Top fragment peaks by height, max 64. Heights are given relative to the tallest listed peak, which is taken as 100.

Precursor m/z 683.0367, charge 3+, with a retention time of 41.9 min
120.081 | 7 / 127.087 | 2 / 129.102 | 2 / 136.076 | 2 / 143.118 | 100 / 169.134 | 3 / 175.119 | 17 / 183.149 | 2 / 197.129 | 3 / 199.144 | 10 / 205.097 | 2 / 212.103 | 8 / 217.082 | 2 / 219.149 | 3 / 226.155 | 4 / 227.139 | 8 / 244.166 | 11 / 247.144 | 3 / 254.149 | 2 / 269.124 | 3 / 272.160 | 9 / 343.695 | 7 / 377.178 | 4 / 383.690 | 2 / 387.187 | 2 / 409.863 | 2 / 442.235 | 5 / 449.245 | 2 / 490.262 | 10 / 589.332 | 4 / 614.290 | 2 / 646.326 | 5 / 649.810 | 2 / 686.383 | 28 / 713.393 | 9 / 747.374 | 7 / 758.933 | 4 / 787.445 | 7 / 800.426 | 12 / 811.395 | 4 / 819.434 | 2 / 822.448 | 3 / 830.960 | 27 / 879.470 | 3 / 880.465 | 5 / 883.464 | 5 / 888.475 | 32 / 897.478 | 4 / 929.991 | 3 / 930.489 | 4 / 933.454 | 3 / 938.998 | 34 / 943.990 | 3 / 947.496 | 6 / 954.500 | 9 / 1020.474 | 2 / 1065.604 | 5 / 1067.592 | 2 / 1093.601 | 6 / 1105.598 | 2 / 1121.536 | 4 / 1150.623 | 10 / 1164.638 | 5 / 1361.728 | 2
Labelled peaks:
y1 175.119
y3 377.178
y4 490.262
y5 589.332
y6 686.383
y6 2+ 343.695
y7 800.426
y8 897.478
y8 2+ 449.245
y9 954.500
y10 1067.592
y11 1164.638
y14 2+ 758.933
y15 2+ 787.445
y16 2+ 830.960
y17 2+ 888.475
y18 2+ 938.998
b2 272.160
b3 387.187
b8 883.464
b8 2+ 442.235
b10 1093.601
b11 1150.623
b13 1361.728
y16-NH3 2+ 822.448
y18-H2O 2+ 929.991
y18-NH3 2+ 930.489
b2-H2O 254.149
a1 143.118
a2 244.166
a10 1065.604
internal VP-CO 169.134
internal VP 197.129
internal PN 212.103
internal TD 217.082
internal GPN 269.124
Candidate: (+57.02)-ITDSGPRVPIGPNPVLSDR
Probability correct: 0.85
Molecular formula: C88H147N27O29 | Precursor error: +1.2 ppm | Intensity explained: 78% | Cleavages seen: 15 of 18 | Measured neutral mass: 2046.088 Da

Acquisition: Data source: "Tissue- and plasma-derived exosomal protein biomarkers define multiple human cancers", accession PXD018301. The study covers Homo sapiens and Mus musculus. Sample details: strain: AsPC-1 (pancreatic cancer cell line); material: exosomes from cell culture supernatant; extract: sequential ultracentrifugation, tryptic digest. Enzyme used for proteolysis: trypsin. Fragmented by HCD.